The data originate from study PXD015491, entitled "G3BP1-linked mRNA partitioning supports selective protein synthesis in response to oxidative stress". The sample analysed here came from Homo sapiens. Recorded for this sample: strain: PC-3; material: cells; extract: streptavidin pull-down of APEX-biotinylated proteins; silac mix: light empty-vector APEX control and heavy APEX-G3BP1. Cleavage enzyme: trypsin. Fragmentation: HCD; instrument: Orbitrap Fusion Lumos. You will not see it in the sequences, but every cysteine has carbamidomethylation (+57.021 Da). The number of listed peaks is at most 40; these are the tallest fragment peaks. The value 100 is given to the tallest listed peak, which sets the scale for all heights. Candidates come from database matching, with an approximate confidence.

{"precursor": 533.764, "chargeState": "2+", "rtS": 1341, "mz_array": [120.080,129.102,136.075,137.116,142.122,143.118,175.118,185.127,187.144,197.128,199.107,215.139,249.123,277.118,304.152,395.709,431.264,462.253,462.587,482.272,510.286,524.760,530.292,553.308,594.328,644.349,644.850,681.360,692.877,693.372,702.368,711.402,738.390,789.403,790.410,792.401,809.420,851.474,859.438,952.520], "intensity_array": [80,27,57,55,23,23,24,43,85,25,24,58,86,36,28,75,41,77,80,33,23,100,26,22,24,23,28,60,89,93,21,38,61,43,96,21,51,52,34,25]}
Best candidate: QEQSYFVR[Label:13C(6)15N(4)], 90%
Theoretical neutral mass: 1065.5119 Da
Cleavages seen: 5 of 7
Protein match: Perilipin-3 (PLIN3, O60664)
Location: 231-238
Taxon: Homo sapiens
Observed mass: 1065.513 Da
Order taken from the database: Q1-E2, F6-V7
Peaks accounted for: 185.127 -> y1, 431.264 -> y3, 594.328 -> y4, 681.360 -> y5, 809.420 -> y6, 524.760 -> precursor-H2O²⁺, 120.080 -> imm(F), 136.075 -> imm(Y)